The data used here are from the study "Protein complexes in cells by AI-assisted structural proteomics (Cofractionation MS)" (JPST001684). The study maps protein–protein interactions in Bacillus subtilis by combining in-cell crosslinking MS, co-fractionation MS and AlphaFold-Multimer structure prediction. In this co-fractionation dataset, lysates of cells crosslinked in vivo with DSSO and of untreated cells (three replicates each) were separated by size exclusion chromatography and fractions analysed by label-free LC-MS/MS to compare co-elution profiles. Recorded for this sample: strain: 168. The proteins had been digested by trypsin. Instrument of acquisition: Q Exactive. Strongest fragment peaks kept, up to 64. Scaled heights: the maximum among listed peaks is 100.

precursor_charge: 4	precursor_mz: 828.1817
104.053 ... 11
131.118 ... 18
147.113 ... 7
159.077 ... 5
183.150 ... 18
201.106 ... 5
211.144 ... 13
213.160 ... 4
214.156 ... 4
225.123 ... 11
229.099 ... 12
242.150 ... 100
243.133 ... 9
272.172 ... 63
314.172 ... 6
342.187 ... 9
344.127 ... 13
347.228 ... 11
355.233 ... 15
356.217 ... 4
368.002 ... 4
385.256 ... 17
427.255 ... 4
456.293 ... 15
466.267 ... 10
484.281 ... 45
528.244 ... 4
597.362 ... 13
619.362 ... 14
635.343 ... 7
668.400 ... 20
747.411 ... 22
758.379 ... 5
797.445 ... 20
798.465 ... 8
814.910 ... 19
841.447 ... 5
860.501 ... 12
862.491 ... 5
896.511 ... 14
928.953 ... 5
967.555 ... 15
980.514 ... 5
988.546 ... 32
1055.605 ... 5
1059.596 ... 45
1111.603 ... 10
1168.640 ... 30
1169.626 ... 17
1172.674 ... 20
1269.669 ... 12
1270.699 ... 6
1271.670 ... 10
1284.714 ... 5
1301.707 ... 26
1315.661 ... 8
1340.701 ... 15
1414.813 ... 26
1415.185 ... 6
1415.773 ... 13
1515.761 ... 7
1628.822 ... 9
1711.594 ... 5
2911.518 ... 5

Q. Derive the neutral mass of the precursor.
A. 3308.698 Da [(m/z − 1.00728) × 4].

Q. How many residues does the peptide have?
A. Residue count: 31.

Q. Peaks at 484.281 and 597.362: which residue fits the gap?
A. gap=113.081; residue=leucine or isoleucine (L/I); residue mass=113.084

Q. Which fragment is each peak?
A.
y1 +K: 147.11
y3 +SL: 347.23
y4 +H: 484.28
y5 +I: 597.36
y6 +A: 668.40
y7 +E: 797.45
y8 +V: 896.51
y9 +A: 967.56
y11 +GS: 1111.60
y12 +G: 1168.64
y13 +T: 1269.67
y13++: 635.34
y14 +A: 1340.70
y17++ +PML: 841.45
y24++: 1270.70
b2 +LP: 211.14
b9++: 528.24
b11 +FI: 1315.66
b14 +VVD: 1628.82
b14++: 814.91
b16++ +PM: 928.95
a2: 183.15
int VVD: 314.17
int DPM: 344.13
int IVVD: 427.26
immonium M: 104.05

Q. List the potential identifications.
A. LPSDVEEREFIVVDPMLATGGSAVEAIHSLK
Posterior probability: 99%

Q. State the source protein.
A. Uracil phosphoribosyltransferase (upp, P39149), residues 118 to 148.

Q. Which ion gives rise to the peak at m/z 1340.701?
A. The annotation at m/z 1340.701 is y14, which stands for the last 14 residues (ATGGSAVEAIHSLK), charge 1+.